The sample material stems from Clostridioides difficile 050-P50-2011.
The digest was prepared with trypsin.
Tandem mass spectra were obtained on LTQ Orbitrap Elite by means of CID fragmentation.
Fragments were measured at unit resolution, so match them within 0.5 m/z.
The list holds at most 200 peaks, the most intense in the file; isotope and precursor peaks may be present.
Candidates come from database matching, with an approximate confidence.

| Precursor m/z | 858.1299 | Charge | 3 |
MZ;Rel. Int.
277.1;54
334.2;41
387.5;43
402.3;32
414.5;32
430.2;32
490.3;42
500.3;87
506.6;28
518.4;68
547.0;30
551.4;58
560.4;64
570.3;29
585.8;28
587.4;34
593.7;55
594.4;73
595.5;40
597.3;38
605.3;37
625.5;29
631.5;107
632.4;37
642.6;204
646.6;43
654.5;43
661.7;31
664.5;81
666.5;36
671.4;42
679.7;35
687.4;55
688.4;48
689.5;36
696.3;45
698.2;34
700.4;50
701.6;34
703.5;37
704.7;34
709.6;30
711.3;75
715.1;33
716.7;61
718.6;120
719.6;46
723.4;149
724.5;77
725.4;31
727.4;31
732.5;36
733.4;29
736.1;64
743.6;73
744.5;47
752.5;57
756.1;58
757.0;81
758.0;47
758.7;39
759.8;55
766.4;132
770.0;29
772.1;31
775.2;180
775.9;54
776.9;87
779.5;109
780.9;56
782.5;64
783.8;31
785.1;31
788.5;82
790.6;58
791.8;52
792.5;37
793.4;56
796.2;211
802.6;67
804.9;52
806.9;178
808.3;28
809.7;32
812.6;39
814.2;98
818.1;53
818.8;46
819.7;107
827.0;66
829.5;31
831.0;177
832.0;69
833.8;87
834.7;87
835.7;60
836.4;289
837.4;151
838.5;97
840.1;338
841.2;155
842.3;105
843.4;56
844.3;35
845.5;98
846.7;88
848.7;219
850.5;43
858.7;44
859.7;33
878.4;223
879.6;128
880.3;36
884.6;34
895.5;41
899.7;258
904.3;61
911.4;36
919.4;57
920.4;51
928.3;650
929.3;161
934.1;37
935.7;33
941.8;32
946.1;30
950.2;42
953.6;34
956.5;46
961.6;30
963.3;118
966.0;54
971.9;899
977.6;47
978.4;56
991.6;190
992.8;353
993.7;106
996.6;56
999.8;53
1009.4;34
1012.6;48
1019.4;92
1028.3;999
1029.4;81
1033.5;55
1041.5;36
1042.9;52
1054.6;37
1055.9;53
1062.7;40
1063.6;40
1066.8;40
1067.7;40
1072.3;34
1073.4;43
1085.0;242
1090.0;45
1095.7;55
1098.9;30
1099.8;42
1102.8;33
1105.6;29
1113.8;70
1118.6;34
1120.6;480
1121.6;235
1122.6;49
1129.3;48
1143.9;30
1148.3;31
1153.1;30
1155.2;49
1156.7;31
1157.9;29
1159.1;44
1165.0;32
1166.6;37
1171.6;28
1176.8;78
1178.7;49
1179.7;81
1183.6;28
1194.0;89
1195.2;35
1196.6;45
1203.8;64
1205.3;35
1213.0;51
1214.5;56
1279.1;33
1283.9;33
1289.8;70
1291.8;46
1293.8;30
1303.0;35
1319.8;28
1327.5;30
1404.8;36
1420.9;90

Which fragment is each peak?
723.4 [y20^3], 775.2 [b8], 796.2 [y22^3], 806.9 [y14^2], 899.7 [y16^2], 928.3 [y17^2], 971.9 [y18^2], 992.8 [b19^2], 1028.3 [y19^2], 1085.0 [y20^2], 1120.6 [y21^2], 1194.0 [y22^2]

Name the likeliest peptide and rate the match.
SVM[+15.9949]ALISGSVTNIPEKNVQVIDNK
How sure: secure

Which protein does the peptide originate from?
Flagellar M-ring protein (fliF, A0A9P3U153), residues 193 to 216.

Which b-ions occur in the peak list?
b8 and b19.

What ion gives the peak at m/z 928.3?
The signal at m/z 928.3 is annotated y17^2: the last 17 residues (GSVTNIPEKNVQVIDNK), charge 2+.